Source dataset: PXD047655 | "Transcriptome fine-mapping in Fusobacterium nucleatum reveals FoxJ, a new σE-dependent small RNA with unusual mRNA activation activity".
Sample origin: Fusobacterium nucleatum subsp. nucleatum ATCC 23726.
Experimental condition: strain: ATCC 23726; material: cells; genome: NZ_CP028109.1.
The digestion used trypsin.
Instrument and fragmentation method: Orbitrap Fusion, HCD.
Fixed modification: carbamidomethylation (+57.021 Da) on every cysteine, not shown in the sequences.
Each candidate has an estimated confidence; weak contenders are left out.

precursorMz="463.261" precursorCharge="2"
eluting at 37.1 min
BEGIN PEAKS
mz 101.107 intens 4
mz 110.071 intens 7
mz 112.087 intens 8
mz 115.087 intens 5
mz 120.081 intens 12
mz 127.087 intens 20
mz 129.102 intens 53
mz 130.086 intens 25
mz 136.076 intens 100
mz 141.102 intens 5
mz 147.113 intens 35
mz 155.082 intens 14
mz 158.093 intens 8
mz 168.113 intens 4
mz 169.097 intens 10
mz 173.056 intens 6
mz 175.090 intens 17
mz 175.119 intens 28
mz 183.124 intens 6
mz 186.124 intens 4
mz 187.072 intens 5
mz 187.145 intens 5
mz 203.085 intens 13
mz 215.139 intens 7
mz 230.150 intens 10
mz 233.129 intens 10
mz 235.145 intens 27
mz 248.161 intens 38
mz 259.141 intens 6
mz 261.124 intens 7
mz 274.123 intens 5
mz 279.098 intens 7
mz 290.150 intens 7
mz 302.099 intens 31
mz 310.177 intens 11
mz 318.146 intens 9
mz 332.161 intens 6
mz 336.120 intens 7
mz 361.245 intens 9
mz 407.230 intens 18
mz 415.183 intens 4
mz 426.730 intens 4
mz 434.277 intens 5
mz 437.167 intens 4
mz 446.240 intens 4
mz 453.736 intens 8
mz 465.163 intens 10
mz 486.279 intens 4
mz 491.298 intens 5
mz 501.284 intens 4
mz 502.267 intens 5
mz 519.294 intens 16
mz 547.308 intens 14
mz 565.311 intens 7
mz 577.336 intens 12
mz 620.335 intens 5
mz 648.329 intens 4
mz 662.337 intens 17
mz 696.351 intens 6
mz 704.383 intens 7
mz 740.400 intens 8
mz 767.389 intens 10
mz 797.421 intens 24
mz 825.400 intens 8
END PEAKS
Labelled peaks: 147.113 = y1; 310.177 = y2; 407.230 = y3; 577.336 = y5; 740.400 = y6; 797.421 = y7; 186.124 = b2; 519.294 = b5; 129.102 = y1-18; 130.086 = y1-17; 446.240 = y4-18; 168.113 = b2-18; 169.097 = b2-17; 332.161 = b3-17; 501.284 = b5-18; 502.267 = b5-17; 101.107 = a1; 491.298 = a5; 318.146 = int(GPY); 136.076 = imm Y
Sequence: KGYIGPYK (near certain, 99%)
Modifications: none
Chemical formula: C45H68N10O11
Calculated mass: 924.5069 Da
Explained intensity: 44%
Precursor neutral mass: 924.507 Da
Another precursor seems to contribute: RAMAFATR (2+), giving 175.119 = y1; 565.311 = y5; 648.329 = b6; 696.351 = y6; 767.389 = y7